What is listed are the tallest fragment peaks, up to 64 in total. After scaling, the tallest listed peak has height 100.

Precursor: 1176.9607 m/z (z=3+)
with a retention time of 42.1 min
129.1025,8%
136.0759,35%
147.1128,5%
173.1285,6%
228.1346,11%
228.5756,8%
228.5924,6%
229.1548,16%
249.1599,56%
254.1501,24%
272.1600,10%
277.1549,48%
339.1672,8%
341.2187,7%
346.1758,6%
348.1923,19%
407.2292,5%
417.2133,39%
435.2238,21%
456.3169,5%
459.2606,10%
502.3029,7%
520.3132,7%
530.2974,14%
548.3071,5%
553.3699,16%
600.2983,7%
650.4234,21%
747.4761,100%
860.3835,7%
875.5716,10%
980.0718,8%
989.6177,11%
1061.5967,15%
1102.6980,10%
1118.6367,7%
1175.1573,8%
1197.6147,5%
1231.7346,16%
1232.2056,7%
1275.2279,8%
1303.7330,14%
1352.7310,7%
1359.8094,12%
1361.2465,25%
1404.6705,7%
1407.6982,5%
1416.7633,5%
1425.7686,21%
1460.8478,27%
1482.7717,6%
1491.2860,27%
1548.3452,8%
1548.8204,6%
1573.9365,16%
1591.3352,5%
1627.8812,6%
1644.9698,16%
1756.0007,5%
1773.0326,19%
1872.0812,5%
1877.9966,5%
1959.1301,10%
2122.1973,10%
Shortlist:
  YIASIMEN(deam)GSLNIYSVQALTQEINKPPPPLVK	high
Elemental formula: C160H258N38O49S | Mass error: +0.5 ppm | Share of listed intensity explained: 88% | Bonds covered: 26 of 31 | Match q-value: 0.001 | Species: Homo sapiens | Order not fixed by the main ion series: Y1-I2, S10-L11, N12-I13, P29-V31
Annotated peaks: 129.1025: y1-H2O, 136.0759: immonium Y, 147.1128: y1, 228.1346: int. LN, 229.1548: y2-NH3, 249.1599: a2, 254.1501: int. IAS-H2O, 272.1600: int. IAS, 277.1549: b2, 341.2187: int. LNI, 348.1923: b3, 407.2292: a4, 417.2133: b4-H2O, 435.2238: b4, 456.3169: y4, 502.3029: int. PPPPL, 520.3132: a5, 530.2974: b5-H2O, 548.3071: b5, 553.3699: y5, 650.4234: y6, 747.4761: y7, 875.5716: y8, 980.0718: y18(2+), 989.6177: y9, 1061.5967: y19(2+), 1102.6980: y10, 1175.1573: y21(2+), 1231.7346: y11, 1275.2279: y23(2+), 1303.7330: y24(2+), 1352.7310: y25-NH3(2+), 1359.8094: y12, 1361.2465: y25(2+), 1407.6982: b13, 1416.7633: y26-H2O(2+), 1425.7686: y26(2+), 1460.8478: y13, 1482.7717: y27-NH3(2+), 1491.2860: y27(2+), 1573.9365: y14, 1591.3352: y29(2+), 1644.9698: y15, 1756.0007: y16-NH3, 1773.0326: y16, 1872.0812: y17, 1959.1301: y18, 2122.1973: y19

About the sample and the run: Source species: Homo sapiens. The study characterises the protein content of stress granules in a neural human cell model carrying wild-type FUS or the ALS-linked FUS P525L mutant. Stress granules induced by arsenite were immunoprecipitated through GFP-tagged G3BP1, with beads-only controls, in triplicate. Sample conditions: material: stress granule immunoprecipitate; genotype: FUS wild type; treatment: anti-GFP pull-down (GFP-G3BP1); stress: sodium arsenite 0.5 mM. The peptides result from digestion with trypsin. Spectra were acquired by HCD fragmentation; the instrument was Orbitrap Exploris 480.